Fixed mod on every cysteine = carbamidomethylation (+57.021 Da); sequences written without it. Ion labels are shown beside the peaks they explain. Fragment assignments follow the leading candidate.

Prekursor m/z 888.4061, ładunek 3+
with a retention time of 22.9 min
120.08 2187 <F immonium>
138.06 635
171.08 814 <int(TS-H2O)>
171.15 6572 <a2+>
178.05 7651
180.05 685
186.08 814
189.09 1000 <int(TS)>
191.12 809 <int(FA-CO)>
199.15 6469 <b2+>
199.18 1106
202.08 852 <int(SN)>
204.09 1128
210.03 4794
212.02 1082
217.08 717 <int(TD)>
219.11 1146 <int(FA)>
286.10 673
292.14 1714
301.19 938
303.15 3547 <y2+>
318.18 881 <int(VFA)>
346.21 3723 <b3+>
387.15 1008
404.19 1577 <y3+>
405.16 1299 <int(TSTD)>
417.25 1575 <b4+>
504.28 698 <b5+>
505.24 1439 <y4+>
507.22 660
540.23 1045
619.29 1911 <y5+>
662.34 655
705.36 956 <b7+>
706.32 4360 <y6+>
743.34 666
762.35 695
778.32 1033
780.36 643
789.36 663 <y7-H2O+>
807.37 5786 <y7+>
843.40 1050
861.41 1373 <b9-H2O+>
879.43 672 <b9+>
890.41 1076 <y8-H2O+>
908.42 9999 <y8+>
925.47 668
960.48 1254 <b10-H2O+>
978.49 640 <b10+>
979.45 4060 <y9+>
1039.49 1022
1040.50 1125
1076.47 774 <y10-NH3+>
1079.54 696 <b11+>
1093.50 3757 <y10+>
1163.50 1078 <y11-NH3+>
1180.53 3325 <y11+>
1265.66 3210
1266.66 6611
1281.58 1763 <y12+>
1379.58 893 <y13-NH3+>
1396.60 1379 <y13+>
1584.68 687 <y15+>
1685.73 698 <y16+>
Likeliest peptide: VVFASNSSSVTSTDTSNATTSNTTHF (99%)
Modified residues: none | Calculated mass: 2662.1994 Da | Precursor error: -1.1 ppm | Bond coverage: 20 of 25 | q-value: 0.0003 | Taxon: Kuenenia stuttgartiensis | Neutral mass: 2662.196 Da | Cleavage: one end was not made by the enzyme

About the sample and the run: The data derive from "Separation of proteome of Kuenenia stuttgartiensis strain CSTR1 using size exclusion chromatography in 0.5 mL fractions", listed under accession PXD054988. Biological source: Candidatus Kuenenia stuttgartensis. The sample: run type: fraction series; strain: CSTR1; material: cell extract; extract: size exclusion fraction F4 (0.5 mL); fraction: F4. Enzyme: trypsin. Run on Orbitrap Fusion, fragmented with HCD.